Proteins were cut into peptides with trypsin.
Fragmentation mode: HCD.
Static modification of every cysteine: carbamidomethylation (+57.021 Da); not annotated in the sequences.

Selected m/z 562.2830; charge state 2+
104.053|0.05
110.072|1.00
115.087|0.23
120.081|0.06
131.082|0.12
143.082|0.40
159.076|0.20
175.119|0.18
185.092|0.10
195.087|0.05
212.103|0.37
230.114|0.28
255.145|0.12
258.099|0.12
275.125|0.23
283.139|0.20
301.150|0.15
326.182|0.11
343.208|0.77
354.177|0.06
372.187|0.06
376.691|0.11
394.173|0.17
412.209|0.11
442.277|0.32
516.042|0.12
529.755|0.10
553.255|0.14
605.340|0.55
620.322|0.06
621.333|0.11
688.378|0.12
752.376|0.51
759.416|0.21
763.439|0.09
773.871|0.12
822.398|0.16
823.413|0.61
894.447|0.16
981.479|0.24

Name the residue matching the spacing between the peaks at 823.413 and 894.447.
The gap comes to 71.034. The residue that fits is alanine (A), residue mass 71.037.

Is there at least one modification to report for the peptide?
Yes, namely oxidation on M6.

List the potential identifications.
AASAAM[Oxidation]YVPAR
Estimated confidence: 0.99
Next best: none

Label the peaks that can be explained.
y3 343.208
y7 823.413
y5 605.340
y6 752.376
b2 143.082
b3-H2O 212.103
y4 442.277
b3 230.114
y9 981.479
a2 115.087
y7-CH4SO 759.416
b4-H2O 283.139
int(AS) 159.076
y1 175.119
y8 894.447
b4 301.150
y6-CH4SO 688.378
int(AS-CO) 131.082
y6++ 376.691
y7++ 412.209
y3-NH3 326.182
b5 372.187
b5-H2O 354.177
imm(M) 104.053

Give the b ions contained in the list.
b2, b3, b4 and b5.